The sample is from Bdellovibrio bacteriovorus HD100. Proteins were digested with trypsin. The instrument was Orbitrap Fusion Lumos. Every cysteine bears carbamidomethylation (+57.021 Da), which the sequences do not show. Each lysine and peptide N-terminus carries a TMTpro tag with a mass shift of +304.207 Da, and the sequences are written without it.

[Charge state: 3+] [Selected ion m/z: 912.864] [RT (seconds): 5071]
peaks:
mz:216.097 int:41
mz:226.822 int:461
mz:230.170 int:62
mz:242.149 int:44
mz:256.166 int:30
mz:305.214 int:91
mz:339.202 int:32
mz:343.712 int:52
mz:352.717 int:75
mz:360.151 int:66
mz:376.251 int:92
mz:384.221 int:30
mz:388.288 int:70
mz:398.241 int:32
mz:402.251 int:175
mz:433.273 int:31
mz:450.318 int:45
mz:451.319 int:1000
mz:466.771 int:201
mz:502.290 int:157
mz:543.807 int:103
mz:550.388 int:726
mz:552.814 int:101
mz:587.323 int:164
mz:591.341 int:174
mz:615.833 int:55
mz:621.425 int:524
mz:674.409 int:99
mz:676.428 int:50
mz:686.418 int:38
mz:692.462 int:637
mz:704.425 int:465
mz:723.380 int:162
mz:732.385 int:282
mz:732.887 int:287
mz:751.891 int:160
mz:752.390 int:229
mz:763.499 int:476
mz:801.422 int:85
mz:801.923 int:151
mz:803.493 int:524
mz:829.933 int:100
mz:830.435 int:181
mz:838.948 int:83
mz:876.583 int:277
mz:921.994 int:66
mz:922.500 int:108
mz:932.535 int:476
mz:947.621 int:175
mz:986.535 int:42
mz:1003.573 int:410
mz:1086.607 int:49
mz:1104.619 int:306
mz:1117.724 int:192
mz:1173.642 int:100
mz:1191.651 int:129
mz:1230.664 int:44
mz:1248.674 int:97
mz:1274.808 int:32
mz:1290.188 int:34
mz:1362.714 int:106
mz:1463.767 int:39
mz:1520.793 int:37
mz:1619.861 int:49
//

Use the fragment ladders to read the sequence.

Precursor record: m/z 912.864 | charge 3+ | neutral mass 2735.570 Da.

y ladder, starting at 19.018 for water plus a proton, read from the C-terminus:
y1 451.319: +432.301 = K(+304.21)
y2 550.388: +99.069 = V
y3 621.425: +71.037 = A
y4 692.462: +71.037 = A
y5 763.499: +71.037 = A
y6 876.583: +113.084 = L/I
y7 947.621: +71.038 = A
y9 1117.724: +170.103 = maybe A + V, or G + L/I; order not shown
Spacing between the final y ion and MH+: 1618.85 = an unassigned stretch

b ladder, starting at 1.007 for a proton, read from the N-terminus:
b1 376.251: +375.244 = A with the terminal +304.21
b2 433.273: +57.022 = G
b4 591.341: +158.068 = maybe A + S, or G + T; order not shown
b5 704.425: +113.084 = L/I
b6 803.493: +99.068 = V
b7 932.535: +129.042 = E
b8 1003.573: +71.038 = A
b9 1104.619: +101.046 = T
b10 1191.651: +87.032 = S
b11 1248.674: +57.023 = G
b12 1362.714: +114.040 = N
b13 1463.767: +101.053 = T
b14 1520.793: +57.026 = G
b15 1619.861: +99.068 = V

From these steps alone: AG{158.068}LVEATSGNTGV{170.103}ALAAAVK. L stands for leucine or isoleucine, which have the same mass.

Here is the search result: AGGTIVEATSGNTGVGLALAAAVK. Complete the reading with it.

GT weighs 158.069, for the gap of 158.068.
GL weighs 170.106, for the gap of 170.103.
Peptide mass: 2735.568 Da (calculated).

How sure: 0.99
Peak identities: 451.319 y1; 550.388 y2; 692.462 y4; 621.425 y3; 803.493 b6; 763.499 y5; 932.535 b7; 704.425 b5; 1003.573 b8; 1104.619 b9; 876.583 y6; 1117.724 y9; 947.621 y7; 591.341 b4; 1191.651 b10; 1362.714 b12; 1173.642 b10-H2O; 1248.674 b11; 376.251 b1; 305.214 cleaved tag; 360.151 TSGN internal; 676.428 a5; 1619.861 b15; 1086.607 b9-H2O; 1230.664 b11-H2O; 242.149 GLA internal; 216.097 NT internal; 1463.767 b13; 686.418 b5-H2O; 1520.793 b14; 433.273 b2; 256.166 ALA internal